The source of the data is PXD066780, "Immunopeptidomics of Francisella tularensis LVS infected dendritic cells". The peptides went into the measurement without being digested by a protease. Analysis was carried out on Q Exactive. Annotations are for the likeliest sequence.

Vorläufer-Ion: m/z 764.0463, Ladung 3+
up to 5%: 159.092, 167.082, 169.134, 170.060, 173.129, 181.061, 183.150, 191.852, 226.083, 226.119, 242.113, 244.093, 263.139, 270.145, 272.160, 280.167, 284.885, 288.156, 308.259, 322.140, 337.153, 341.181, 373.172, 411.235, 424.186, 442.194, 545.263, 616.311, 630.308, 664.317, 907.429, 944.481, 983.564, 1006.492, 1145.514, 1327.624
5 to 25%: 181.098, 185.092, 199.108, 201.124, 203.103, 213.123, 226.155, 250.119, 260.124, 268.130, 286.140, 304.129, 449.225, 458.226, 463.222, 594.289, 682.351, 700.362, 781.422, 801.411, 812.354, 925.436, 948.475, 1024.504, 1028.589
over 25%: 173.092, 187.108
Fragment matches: y2 +PG 173.092, y3 +S 260.124, y5 +PT 458.226, b2 +EN 244.093, b7 812.354, b8 +I 925.436, b8^2+ 463.222, b9 +V 1024.504, b10^2+ +Y 594.289, y3-18 242.113, b2-18 226.083, b4-18^2+ 226.119, b8-18 907.429, b9-18 1006.492, b12-18 1327.624, b12-18^2+ 664.317, int(SP-18) 167.082, int(SI-28) 173.129, int(PT-18) 181.098, int(SP) 185.092, int(PT) 199.108, int(SI) 201.124, int(PK) 226.155, int(VY) 263.139, int(SPT-18) 268.130, int(SIS-18) 270.145, int(ASI) 272.160, int(SPT) 286.140, int(SIS) 288.156, int(YAS-18) 304.129, int(YAS) 322.140, int(PKD) 341.181, int(SSPT) 373.172, int(PKDNNI) 682.351
Top hit: ENPKDNNIVYASISLSSPTSPG
Probability correct: 0.90
PTMs: none
Molecular formula: C98H156N26O37
Calculated mass: 2289.1125 Da
Error: +2.0 ppm
Explained intensity: 64%
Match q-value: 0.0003
Protein match: Paired immunoglobulin-like type 2 receptor alpha (Pilra, Q2YFS3)
Location: 258-279
Neutral mass: 2289.117 Da
Residues the ladder does not order: E1-N2, P3-N7, A11-S17, P18-T19, P21-G22